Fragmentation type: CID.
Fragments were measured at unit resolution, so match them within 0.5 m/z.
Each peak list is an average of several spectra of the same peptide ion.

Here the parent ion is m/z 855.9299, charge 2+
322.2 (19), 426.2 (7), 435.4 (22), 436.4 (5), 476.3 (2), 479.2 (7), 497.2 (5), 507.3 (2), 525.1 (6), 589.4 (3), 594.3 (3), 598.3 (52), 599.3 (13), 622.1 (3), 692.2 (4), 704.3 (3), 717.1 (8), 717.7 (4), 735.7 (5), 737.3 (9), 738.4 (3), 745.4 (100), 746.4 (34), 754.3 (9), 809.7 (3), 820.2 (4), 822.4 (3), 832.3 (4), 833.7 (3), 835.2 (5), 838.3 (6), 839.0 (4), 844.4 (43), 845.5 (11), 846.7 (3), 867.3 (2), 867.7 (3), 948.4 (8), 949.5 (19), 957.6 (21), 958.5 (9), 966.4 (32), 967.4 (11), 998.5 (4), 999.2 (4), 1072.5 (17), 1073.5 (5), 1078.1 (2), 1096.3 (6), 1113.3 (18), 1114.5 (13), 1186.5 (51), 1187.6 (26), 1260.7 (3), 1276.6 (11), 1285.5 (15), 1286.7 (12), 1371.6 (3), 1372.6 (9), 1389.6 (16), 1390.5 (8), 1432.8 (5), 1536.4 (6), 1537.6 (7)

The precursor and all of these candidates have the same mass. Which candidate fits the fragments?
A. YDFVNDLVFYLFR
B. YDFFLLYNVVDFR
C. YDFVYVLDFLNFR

Answer: A
Count of matched b and y ions: 22 for A, 7 for B and 11 for C.

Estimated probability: 99%
Interpreted peaks: 322.2 = y2 | 426.2 = b3 | 435.4 = y3 | 436.4 = y3 iso1 | 479.2 = y7^2 | 497.2 = a4 | 507.3 = b4-H2O | 525.1 = b4 | 598.3 = y4 | 599.3 = y4 iso1 | 622.1 = b5-NH3 | 737.3 = b6-NH3 | 738.4 = b6-NH3 iso1 | 745.4 = y5 | 746.4 = y5 iso1 | 754.3 = b6 | 844.4 = y6 | 845.5 = y6 iso1 | 867.3 = b7 | 948.4 = b8-H2O | 949.5 = b8-NH3 | 957.6 = y7 | 958.5 = y7 iso1 | 966.4 = b8 | 967.4 = b8 iso1 | 1072.5 = y8 | 1073.5 = y8 iso1 | 1186.5 = y9 | 1187.6 = y9 iso1 | 1276.6 = b10 | 1285.5 = y10 | 1286.7 = y10 iso1 | 1371.6 = b11-H2O | 1372.6 = b11-NH3 | 1389.6 = b11 | 1390.5 = b11 iso1 | 1432.8 = y11